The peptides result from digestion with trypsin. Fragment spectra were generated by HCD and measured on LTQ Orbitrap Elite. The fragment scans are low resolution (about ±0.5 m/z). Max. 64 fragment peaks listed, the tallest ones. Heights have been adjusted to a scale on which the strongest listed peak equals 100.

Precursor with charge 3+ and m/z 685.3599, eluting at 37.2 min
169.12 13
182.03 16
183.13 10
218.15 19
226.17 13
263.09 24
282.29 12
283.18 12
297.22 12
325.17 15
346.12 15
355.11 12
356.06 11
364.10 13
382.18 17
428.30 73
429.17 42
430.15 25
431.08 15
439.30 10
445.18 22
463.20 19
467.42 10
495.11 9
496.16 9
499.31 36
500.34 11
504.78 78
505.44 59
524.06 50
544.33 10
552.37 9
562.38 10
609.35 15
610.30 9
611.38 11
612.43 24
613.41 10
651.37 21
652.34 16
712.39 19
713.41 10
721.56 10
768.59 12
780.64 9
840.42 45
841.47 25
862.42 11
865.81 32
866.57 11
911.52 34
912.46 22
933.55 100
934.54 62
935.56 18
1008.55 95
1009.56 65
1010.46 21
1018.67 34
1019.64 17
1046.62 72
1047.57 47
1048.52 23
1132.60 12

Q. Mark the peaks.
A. 611.38 -> y5+ | 712.39 -> y6+ +T | 840.42 -> y8+ +GA | 911.52 -> y9+ +A | 1008.55 -> y10+ +P | 504.78 -> y10++ | 780.64 -> y15++ | 865.81 -> y17++ +GL | 325.17 -> b4+ | 382.18 -> b5+ +G | 651.37 -> b7+ +LR | 933.55 -> b10+ +PAN | 467.42 -> b10++ | 1046.62 -> b11+ +L | 524.06 -> b11++ | 364.10 -> b5-H2O+ | 226.17 -> a3+ | 713.41 -> y6+ iso1 | 841.47 -> y8+ iso1 | 912.46 -> y9+ iso1 | 934.54 -> b10+ iso1 | 1009.56 -> y10+ iso1 | 1047.57 -> b11+ iso1

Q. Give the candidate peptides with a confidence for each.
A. [Gln->pyro-Glu]-QAAAGLRPANLPAGATTTFDK
Probability correct: 0.99
Could also be: none